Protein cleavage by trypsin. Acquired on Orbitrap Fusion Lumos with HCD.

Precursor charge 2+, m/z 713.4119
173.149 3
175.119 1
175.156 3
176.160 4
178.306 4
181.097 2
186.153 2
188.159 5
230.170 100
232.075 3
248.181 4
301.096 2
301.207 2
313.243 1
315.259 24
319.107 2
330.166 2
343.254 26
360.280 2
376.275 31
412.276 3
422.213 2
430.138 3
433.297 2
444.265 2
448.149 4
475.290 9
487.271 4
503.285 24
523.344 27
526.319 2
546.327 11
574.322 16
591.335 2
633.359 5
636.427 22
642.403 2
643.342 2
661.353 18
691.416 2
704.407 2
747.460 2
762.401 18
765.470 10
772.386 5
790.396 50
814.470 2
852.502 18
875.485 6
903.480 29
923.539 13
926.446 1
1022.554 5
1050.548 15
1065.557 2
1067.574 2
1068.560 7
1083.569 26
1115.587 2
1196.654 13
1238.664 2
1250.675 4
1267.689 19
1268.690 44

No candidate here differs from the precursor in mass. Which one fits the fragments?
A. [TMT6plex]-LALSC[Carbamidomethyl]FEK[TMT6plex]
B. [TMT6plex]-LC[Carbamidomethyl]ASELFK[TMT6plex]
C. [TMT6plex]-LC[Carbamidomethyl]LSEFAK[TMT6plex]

Answer: B, [TMT6plex]-LC[Carbamidomethyl]ASELFK[TMT6plex]. Matched b and y fragment ions: 4 for A, 14 for B and 6 for C.

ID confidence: 0.99
Ion assignments: 376.275 -> y1 +K[TMT6plex], 523.344 -> y2 +F, 636.427 -> y3 +L, 765.470 -> y4 +E, 852.502 -> y5 +S, 923.539 -> y6 +A, 1083.569 -> y7 +C[Carbamidomethyl], 343.254 -> b1 +[TMT6plex]-L, 503.285 -> b2 +C[Carbamidomethyl], 574.322 -> b3 +A, 661.353 -> b4 +S, 790.396 -> b5 +E, 903.480 -> b6 +L, 1050.548 -> b7 +F, 747.460 -> y4-18, 1065.557 -> y7-18, 643.342 -> b4-18, 772.386 -> b5-18, 315.259 -> a1, 475.290 -> a2, 546.327 -> a3, 633.359 -> a4, 762.401 -> a5, 875.485 -> a6, 1022.554 -> a7, 704.407 -> prec-18^2+, 232.075 -> int(C[Carbamidomethyl]A), 301.096 -> int(C[Carbamidomethyl]AS-18), 319.107 -> int(C[Carbamidomethyl]AS), 330.166 -> int(SEL), 448.149 -> int(C[Carbamidomethyl]ASE), 230.170 -> whole tag